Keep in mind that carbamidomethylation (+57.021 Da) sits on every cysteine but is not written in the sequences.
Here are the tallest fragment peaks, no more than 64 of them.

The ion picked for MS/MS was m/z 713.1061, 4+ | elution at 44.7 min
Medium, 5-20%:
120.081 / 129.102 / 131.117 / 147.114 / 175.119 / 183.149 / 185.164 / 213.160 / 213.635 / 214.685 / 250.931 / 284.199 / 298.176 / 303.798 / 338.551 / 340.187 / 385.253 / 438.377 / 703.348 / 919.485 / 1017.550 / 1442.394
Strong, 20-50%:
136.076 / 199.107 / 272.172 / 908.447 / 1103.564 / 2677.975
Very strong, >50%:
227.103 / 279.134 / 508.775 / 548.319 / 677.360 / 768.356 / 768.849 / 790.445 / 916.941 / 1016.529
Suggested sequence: LQSHSSPEGKEEPEPLSPELEYIPR at M+1, 90%
Modified residues: none
Elemental formula: C125H194N32O44
Protein: Probable thioesterase PNKD (PNKD, Q8N490)
Measured neutral mass: 2848.395 Da (M+1 peak)
Residues whose order the peaks leave open: L1-E14, P15-L16
Peak labels: 136.076 (immonium Y), 175.119 (y1), 199.107 (int. PE-CO), 227.103 (int. PE), 272.172 (y2), 298.176 (int. PLS), 340.187 (int. EPL), 385.253 (y3), 508.775 (y8(2+)), 548.319 (y4), 677.360 (y5), 768.356 (b14(2+)), 790.445 (y6), 916.941 (b17(2+)), 919.485 (y7), 1016.529 (y8), 1103.564 (y9)

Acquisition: Organism(s): Homo sapiens. Precursor fragmentation: HCD.